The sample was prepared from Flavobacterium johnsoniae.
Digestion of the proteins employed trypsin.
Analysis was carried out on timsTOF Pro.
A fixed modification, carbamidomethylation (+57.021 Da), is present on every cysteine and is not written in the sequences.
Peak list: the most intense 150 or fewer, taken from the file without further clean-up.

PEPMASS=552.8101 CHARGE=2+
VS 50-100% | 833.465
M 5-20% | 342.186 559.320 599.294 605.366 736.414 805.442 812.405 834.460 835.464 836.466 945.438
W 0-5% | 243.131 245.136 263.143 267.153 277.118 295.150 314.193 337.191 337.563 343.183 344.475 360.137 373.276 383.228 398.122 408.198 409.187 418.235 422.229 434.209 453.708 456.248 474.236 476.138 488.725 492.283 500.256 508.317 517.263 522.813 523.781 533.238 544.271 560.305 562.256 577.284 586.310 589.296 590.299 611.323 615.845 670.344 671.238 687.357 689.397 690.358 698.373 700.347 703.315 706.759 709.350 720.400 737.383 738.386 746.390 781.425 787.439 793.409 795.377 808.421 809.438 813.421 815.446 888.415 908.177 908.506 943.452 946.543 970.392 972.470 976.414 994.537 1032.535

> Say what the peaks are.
[(342.19, "internal IPM"), (492.28, "y4+"), (500.26, "b5+"), (586.31, "internal PMIMI"), (605.37, "y5+"), (687.36, "internal PMIMIT"), (736.41, "y6+"), (815.45, "y7-H2O+"), (833.47, "y7+"), (946.54, "y8+")]

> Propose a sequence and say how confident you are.
1. SAIPMIMITK (firm, 99%)

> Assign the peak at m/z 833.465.
The identity of the m/z 833.465 peak is y7+: the last 7 residues (PMIMITK), charge 1+.